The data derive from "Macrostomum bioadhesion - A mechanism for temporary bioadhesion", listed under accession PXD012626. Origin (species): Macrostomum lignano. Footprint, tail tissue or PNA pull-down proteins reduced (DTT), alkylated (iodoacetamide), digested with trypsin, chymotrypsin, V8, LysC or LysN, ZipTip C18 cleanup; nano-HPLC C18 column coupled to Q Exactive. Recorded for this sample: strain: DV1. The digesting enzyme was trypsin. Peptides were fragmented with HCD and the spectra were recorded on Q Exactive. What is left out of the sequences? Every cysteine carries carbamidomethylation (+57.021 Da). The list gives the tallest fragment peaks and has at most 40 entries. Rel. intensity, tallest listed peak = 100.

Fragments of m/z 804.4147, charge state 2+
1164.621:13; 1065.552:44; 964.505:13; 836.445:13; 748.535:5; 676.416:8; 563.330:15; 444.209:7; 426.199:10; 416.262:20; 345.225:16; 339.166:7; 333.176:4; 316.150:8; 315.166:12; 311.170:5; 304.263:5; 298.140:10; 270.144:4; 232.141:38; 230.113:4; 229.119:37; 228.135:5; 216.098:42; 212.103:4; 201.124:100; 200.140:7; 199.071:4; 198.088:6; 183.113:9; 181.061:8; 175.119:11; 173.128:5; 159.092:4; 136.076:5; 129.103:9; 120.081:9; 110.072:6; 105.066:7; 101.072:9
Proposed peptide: DISQVTQCLFALGR, probability 99%
Modified residues: only the fixed ones | Error: +0.7 ppm | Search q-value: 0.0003 | Measured neutral mass: 1606.815 Da
Matched peaks: {"Imm-Q": 101.072, "Imm-F": 120.081, "y1": 175.119, "internal-SQ-H2O": 198.088, "internal-QV-CO": 200.140, "a2": 201.124, "internal-TQ-H2O": 212.103, "internal-SQ": 216.098, "internal-QV": 228.135, "b2": 229.119, "internal-TQ": 230.113, "y2": 232.141, "b3-H2O": 298.140, "internal-SQV": 315.166, "b3": 316.150, "y3": 345.225, "y4": 416.262, "b4-H2O": 426.199, "b4": 444.209, "y5": 563.330, "y6": 676.416, "y7": 836.445, "y8": 964.505, "y9": 1065.552, "y10": 1164.621}